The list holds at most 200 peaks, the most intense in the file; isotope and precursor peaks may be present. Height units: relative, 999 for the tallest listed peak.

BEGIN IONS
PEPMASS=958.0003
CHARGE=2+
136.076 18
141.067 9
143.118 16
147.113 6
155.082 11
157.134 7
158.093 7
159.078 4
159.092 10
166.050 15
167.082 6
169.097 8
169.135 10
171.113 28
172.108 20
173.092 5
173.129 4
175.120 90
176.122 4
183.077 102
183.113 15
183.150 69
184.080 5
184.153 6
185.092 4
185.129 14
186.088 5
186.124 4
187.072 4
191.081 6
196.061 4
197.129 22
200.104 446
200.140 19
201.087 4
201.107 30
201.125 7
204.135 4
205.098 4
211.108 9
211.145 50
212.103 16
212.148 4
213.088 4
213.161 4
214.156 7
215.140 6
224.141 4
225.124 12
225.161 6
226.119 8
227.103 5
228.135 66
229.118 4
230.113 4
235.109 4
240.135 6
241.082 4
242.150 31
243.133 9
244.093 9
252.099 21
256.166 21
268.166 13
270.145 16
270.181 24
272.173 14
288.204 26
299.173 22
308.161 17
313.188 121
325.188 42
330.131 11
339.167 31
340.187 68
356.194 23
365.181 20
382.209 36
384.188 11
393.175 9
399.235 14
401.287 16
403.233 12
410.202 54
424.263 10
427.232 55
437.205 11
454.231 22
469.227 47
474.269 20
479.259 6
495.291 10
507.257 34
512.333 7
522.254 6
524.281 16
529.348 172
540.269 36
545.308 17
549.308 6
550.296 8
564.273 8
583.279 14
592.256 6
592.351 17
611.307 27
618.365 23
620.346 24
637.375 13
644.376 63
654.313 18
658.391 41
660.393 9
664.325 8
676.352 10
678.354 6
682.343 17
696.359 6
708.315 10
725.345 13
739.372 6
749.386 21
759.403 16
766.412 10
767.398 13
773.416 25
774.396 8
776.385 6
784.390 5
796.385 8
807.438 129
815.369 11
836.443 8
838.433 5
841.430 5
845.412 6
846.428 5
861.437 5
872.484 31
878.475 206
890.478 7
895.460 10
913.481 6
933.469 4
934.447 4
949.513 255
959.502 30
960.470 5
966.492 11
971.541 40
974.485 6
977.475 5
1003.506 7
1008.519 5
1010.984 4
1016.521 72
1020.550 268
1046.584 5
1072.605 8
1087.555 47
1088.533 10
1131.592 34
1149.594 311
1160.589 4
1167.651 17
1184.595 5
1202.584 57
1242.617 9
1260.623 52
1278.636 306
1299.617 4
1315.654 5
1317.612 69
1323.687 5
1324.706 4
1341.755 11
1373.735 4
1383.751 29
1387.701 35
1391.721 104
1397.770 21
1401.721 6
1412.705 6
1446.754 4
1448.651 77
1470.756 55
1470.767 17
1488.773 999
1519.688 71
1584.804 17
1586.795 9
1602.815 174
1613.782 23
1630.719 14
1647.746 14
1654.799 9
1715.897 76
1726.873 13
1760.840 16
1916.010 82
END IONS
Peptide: AQLNPLEEAAAYDQLLR (99%)
Mods: none; Molecular formula: C84H135N23O28; Theoretical neutral mass: 1913.9847 Da; Mass error: +0.7 ppm; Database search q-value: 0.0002; Neutral mass: 1913.986 Da
Peaks accounted for: 1488.773 y13, 200.104 b2, 1149.594 y10, 1278.636 y11, 1020.550 y9, 949.513 y8, 878.475 y7, 1602.815 y14, 529.348 y4, 807.438 y6, 313.188 b3, 1391.721 y12, 183.077 b2-NH3, 175.120 y1, 1715.897 y15, 183.150 int. PL-CO, 340.187 int. PLE, 228.135 int. LN, 644.376 y5, 427.232 b4, 1470.756 y13-H2O, 410.202 b4-NH3, 1260.623 y11-H2O, 211.145 int. PL, 469.227 int. PLEE, 325.188 int. LNP, 540.269 int. PLEEA, 1131.592 y10-H2O, 507.257 b5-NH3, 242.150 int. QL, 201.107 b2 M+1, 611.307 int. PLEEAA, 288.204 y2, 620.346 b6-NH3, 356.194 int. QLN, 454.231 int. NPLE, 749.386 b7-NH3, 172.108 a2, 200.140 int. LN-CO, 136.076 imm. Y, 1584.804 y14-H2O, 401.287 y3, 524.281 b5, 212.103 int. NP, 399.235 a4, 637.375 b6, 225.124 int. LE-H2O, 330.131 int. EEA, 966.492 b9, 766.412 b7, 895.460 b8, 243.133 int. LE, 244.093 int. DQ, 158.093 y1-NH3, 214.156 int. QL-CO, 696.359 y12++, 913.481 y16-H2O++, 215.140 int. LE-CO, 184.153 int. PL-CO M+1, 184.080 b2-NH3 M+1, 173.092 int. EA-CO, 235.109 int. AY, 201.087 int. EA, 212.148 int. PL M+1, 176.122 y1 M+1

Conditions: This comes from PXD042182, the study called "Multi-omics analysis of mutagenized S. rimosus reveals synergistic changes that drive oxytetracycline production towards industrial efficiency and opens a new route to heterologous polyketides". The sample was obtained from Streptomyces rimosus subsp. rimosus. Sample details: material: cells. Protease: trypsin. Data were collected on Q Exactive HF. The software merged each recognised isotope cluster into one peak at charge 1.